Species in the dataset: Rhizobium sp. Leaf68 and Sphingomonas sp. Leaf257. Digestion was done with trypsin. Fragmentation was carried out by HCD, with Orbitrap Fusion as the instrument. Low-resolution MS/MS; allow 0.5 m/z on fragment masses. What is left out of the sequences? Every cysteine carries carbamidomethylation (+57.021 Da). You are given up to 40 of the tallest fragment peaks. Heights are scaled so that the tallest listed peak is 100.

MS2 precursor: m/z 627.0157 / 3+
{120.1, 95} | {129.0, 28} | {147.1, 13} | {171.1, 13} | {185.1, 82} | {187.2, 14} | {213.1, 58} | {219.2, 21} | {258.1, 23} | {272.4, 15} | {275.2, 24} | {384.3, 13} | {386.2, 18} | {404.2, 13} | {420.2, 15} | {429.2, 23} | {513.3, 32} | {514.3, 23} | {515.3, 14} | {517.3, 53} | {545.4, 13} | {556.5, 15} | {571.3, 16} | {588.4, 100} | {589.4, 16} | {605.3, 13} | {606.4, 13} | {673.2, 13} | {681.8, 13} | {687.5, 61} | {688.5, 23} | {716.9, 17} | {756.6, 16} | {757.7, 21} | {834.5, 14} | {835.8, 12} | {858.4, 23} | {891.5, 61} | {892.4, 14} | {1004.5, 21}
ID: IVVFNNSTLGFVALEQK
Probability: 99%
Alternative assignments: n/a
PTMs: none | Theoretical neutral mass: 1878.0251 Da | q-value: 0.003 | Protein match: Pyruvate dehydrogenase [ubiquinone] (poxB, A0A7Y7US09) | Precursor neutral mass: 1878.025 Da
Fragment assignments: 588.4 = y(5), 120.1 = immonium F, 185.1 = a(2), 891.5 = y(8), 687.5 = y(6), 213.1 = b(2), 517.3 = y(4), 129.0 = y(1)-18, 275.2 = y(2), 429.2 = b(8)-18(2+), 258.1 = y(2)-17, 688.5 = y(6) isotope, 1004.5 = y(9), 386.2 = y(3)-18, 589.4 = y(5) isotope, 571.3 = y(5)-17, 756.6 = b(7)-18, 834.5 = y(7), 892.4 = y(8) isotope, 404.2 = y(3), 681.8 = b(13)(2+), 673.2 = b(13)-18(2+), 147.1 = y(1)